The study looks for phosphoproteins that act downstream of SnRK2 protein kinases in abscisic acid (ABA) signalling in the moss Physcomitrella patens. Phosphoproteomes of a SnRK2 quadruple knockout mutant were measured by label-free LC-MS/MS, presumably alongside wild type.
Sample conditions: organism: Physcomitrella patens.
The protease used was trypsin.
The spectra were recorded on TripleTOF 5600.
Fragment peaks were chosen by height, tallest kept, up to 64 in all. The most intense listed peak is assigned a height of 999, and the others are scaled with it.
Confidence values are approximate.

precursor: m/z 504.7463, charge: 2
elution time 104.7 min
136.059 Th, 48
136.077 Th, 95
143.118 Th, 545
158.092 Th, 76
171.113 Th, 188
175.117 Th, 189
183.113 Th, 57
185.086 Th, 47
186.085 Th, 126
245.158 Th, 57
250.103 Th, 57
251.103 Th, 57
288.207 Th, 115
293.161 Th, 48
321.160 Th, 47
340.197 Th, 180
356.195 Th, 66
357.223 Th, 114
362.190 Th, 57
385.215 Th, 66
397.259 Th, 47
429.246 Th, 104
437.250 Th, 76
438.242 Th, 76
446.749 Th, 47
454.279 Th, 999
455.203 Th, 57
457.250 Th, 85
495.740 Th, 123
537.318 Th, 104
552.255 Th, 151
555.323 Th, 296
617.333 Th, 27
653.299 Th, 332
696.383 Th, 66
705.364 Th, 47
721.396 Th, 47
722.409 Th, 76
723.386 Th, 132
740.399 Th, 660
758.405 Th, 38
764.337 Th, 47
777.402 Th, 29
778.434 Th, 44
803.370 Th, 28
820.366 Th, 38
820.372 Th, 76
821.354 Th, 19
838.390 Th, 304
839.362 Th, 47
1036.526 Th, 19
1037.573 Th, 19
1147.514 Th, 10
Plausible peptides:
1. GLGQTPS[Phospho]LR [high, 99%]
Modifications: phosphorylation on S7; Molecular formula: C39H70N13O16P; Calculated monoisotopic mass: 1007.4801 Da; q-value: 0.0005; Precursor neutral mass: 1007.478 Da
Labelled peaks:
m/z 175.117: y1
m/z 288.207: y2
m/z 455.203: y3
m/z 552.255: y4
m/z 653.299: y5
m/z 838.390: y7
m/z 171.113: b2
m/z 356.195: b4
m/z 158.092: y1-NH3
m/z 357.223: y3-H3PO4
m/z 454.279: y4-H3PO4
m/z 555.323: y5-H3PO4
m/z 764.337: y6-NH3
m/z 740.399: y7-H3PO4
m/z 820.372: y7-H2O
m/z 821.354: y7-NH3
m/z 143.118: a2
m/z 495.740: p-H2O²⁺